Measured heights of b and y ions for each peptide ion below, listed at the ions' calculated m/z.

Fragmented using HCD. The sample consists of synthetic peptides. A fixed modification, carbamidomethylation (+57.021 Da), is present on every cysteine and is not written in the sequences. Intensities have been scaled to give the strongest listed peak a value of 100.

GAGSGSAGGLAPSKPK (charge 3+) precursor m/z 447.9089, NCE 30
129.066	37	b2
147.113	3	y1
186.087	9	b3
244.166	27	y2
273.119	7	b4
278.676	33	y5^2+
314.195	11	y6^2+
330.141	2	b5
372.261	5	y3
399.248	1	y8^2+
417.173	2	b6
427.758	8	y9^2+
459.293	8	y4
463.277	9	y10^2+
506.793	8	y11^2+
535.304	18	y12^2+
545.231	1	b8
556.345	100	y5
578.820	10	y13^2+
602.253	7	b9
607.330	42	y14^2+
627.382	34	y6
715.337	4	b10
740.466	6	y7
797.488	13	y8
854.509	29	y9
925.547	9	y10
1012.579	2	y11
1069.600	1	y12

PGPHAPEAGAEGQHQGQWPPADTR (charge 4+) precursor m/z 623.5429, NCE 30
155.081	1	b2
175.119	2	y1
276.167	50	y2
279.145	1	b6^2+
280.145	5	y5^2+
328.672	69	y6^2+
343.666	6	b7^2+
379.185	11	b8^2+
389.193	8	b4
391.194	4	y3
407.696	10	b9^2+
421.711	2	y7^2+
443.214	7	b10^2+
446.206	1	b14^3+
460.230	29	b5
462.231	4	y4
488.892	2	b15^3+
507.736	5	b11^2+
507.899	4	b16^3+
536.246	2	b12^2+
536.250	2	y14^3+
550.585	1	b17^3+
559.283	82	y5
612.612	2	b18^3+
644.963	2	b19^3+
646.810	1	y11^2+
656.336	89	y6
668.805	5	b14^2+
677.314	2	b20^3+
677.980	1	y19^3+
686.326	9	b7
710.839	2	y12^2+
732.834	11	b15^2+
739.335	6	b22^3+
739.350	6	y13^2+
757.363	8	b8
761.345	11	b16^2+
803.871	5	y14^2+
814.384	10	b9
825.374	100	b17^2+
842.416	9	y7
867.901	8	y16^2+
885.421	4	b10
903.419	7	y17^2+
918.414	36	b18^2+
1014.464	2	b11
1027.496	6	y9
1199.544	2	b13

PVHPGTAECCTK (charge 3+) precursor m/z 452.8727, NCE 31
147.113	74	y1
244.634	44	b5^2+
295.158	29	b6^2+
330.677	24	b7^2+
334.187	100	b3
408.191	27	y3
488.262	20	b5
512.215	49	y9^2+
568.222	99	y4
660.346	24	b7
697.264	96	y5
768.302	38	y6
869.349	29	y7
1023.423	22	y9

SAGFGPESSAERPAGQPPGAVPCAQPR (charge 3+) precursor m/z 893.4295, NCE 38
159.076	42	b2
175.119	19	y1
216.098	48	b3
272.172	26	y2
363.166	3	b4
364.679	7	y6^2+
400.230	4	y3
420.188	5	b5
471.267	6	y4
526.769	9	y10^2+
575.295	43	y11^2+
631.298	13	y5
728.351	100	y6
827.419	13	y7
829.931	7	y16^2+
862.405	4	b18^2+
894.452	18	y17^2+
898.456	11	y8
929.971	7	y18^2+
955.478	19	y9
973.487	9	y19^2+
1017.003	15	y20^2+
1052.531	45	y10
1081.524	4	y21^2+
1130.050	9	y22^2+
1149.583	41	y11
1158.561	20	y23^2+
1334.663	8	y13
1405.700	5	y14
1529.698	6	b16

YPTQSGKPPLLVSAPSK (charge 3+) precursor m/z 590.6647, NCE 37
147.113	29	y1
234.145	18	y2
261.123	23	b2
331.198	100	y3
362.171	9	b3
402.235	21	y4
430.219	12	b8^2+
456.282	7	y9^2+
489.267	45	y5
504.808	58	y10^2+
535.287	6	b10^2+
588.335	43	y6
591.830	3	b11^2+
634.283	5	b6
640.882	6	y13^2+
641.364	3	b12^2+
701.419	37	y7
704.912	6	y14^2+
755.435	19	y15^2+
762.378	14	b7
803.962	4	y16^2+
814.503	14	y8
911.556	32	y9
1008.609	90	y10
1193.725	3	y12
1280.757	5	y13

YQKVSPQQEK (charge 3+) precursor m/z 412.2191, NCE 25
147.113	30	y1
276.155	21	y2
292.129	24	b2
303.666	17	b5^2+
315.166	67	y5^2+
404.214	27	y3
408.217	19	y7^2+
472.264	100	y8^2+
480.251	15	b8^2+
519.293	16	b4
532.273	21	y4
536.293	54	y9^2+
606.325	20	b5
629.325	79	y5
716.357	36	y6
815.426	42	y7

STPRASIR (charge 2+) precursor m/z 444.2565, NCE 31
175.119	100	y1
288.203	30	y2
513.278	17	b5
600.310	18	b6
713.394	38	b7

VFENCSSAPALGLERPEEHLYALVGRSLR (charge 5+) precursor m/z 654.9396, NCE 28
175.119	7	y1
247.144	17	b2
376.187	5	b3
490.230	3	b4
517.809	6	y9^2+
574.351	7	y10^2+
599.336	2	y15^3+
642.350	3	y16^3+
642.880	2	y11^2+
680.045	4	y17^3+
699.052	43	y18^3+
707.402	2	y12^2+
736.746	32	y19^3+
760.425	29	y20^3+
792.776	100	y21^3+
816.455	19	y22^3+
820.449	5	y14^2+
845.466	25	y23^3+
874.477	24	y24^3+
898.500	4	y15^2+
927.820	4	y25^3+

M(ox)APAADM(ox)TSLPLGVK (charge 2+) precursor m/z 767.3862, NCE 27
147.113	5	y1
219.080	15	b2
303.203	6	y3
316.133	4	b3
387.170	5	b4
458.207	4	b5
513.340	24	y5
573.234	1	b6
658.350	100	y13^2+
693.869	3	y14^2+
713.456	6	y7
814.503	7	y8
961.539	6	y9
1021.433	2	b10
1076.566	9	y10
1147.603	11	y11
1218.640	5	y12
1315.693	20	y13

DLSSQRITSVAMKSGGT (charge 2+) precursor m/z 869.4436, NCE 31
177.087	3	y2
229.118	6	b2
321.140	4	y4
449.235	49	y5
544.291	4	b10^2+
579.809	8	b11^2+
580.276	22	y6
651.313	25	y7
687.342	11	b6
750.381	4	y8
752.893	62	b14^2+
755.388	4	y15^2+
781.404	23	b15^2+
800.426	8	b7
809.914	10	b16^2+
811.930	22	y16^2+
837.413	10	y9
901.474	18	b8
938.461	5	y10
988.506	12	b9
1087.574	46	b10
1158.611	66	b11
1289.652	100	b12
1417.747	14	b13

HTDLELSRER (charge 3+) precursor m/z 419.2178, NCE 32
175.119	22	y1
239.114	10	b2
304.162	4	y2
330.693	18	y5^2+
354.141	5	b3
451.756	53	y7^2+
467.225	5	b4
509.270	38	y8^2+
541.267	5	b9^2+
547.295	2	y4
559.794	100	y9^2+
596.267	6	b5
660.379	2	y5

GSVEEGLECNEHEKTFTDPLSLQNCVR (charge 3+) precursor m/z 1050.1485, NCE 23
175.119	5	y1
373.172	3	b4
502.214	3	b5
543.790	18	y9^2+
548.261	5	y4
672.320	2	b7
676.320	6	y5
789.404	10	y6
799.841	4	b14^2+
801.362	3	b8
839.933	2	y14^2+
850.365	12	b15^2+
876.436	11	y7
923.899	15	b16^2+
974.423	13	b17^2+
1031.937	100	b18^2+
1086.572	75	y9
1094.526	4	y18^2+
1137.005	6	b20^2+
1174.542	6	y19^2+
1180.521	4	b21^2+
1201.599	11	y10
1239.063	8	y20^2+
1302.647	12	y11
1324.116	9	y22^2+
1388.637	7	y23^2+
1449.715	3	y12
1487.663	3	b26^2+

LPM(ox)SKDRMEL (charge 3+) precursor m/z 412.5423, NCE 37
132.102	14	y1
396.208	6	y6^2+
439.724	9	y7^2+
513.241	9	y8^2+
548.286	30	y4
561.768	9	y9^2+
663.313	43	y5
791.408	26	y6
878.440	100	y7
1025.475	7	y8

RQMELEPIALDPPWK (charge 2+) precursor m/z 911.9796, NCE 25
147.113	2	y1
430.245	1	y3
527.298	100	y4
642.325	1	y5
697.361	1	b12^2+
787.377	3	b6
826.446	2	y7
884.429	1	b7
1036.583	3	y9
1068.551	1	b9
1181.635	2	b10
1278.709	1	y11
1296.662	77	b11